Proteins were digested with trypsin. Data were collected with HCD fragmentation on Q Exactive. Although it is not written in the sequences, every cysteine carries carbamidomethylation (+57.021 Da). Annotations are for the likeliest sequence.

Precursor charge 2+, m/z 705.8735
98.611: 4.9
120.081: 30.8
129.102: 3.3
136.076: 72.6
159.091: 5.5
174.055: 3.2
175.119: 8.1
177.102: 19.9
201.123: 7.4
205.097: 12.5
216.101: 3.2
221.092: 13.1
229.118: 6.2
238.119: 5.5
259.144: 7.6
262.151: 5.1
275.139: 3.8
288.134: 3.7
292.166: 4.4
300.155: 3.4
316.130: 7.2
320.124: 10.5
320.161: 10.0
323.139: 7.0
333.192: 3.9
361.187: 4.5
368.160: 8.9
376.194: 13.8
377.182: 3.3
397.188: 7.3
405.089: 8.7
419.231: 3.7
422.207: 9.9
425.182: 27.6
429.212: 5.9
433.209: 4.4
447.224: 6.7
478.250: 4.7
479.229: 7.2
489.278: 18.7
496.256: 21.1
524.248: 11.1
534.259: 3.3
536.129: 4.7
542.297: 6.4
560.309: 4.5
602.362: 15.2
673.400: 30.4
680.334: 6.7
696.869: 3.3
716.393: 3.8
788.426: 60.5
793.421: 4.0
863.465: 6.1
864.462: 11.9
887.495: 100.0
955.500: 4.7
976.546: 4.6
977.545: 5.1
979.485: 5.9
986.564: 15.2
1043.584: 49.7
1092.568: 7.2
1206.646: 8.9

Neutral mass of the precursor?
Applying (m/z − 1.00728) × 2 yields 1409.732 Da.

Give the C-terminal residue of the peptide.
Arginine, symbol R.

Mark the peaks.
175.119 y1 +R, 262.151 y2 +S, 376.194 y3 +N, 489.278 y4 +I, 602.362 y5 +L, 673.400 y6 +A, 788.426 y7 +D, 887.495 y8 +V, 986.564 y9 +V, 1043.584 y10 +G, 1206.646 y11 +Y, 205.097 b2 +GF, 368.160 b3 +Y, 425.182 b4 +G, 524.248 b5 +V, 177.102 a2, 397.188 a4, 496.256 a5, 696.869 prec-H2O++, 221.092 internal YG, 300.155 internal DAL, 320.161 internal YGV, 419.231 internal YGVV, 120.081 immonium F, 136.076 immonium Y

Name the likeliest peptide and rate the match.
1. GFYGVVDALINSR, probability 0.99

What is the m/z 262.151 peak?
m/z 262.151 is due to y2, that is, the last 2 residues (SR), charge 1+.

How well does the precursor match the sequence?
Since the calculated m/z is 705.8724, the error works out to +1.5 ppm.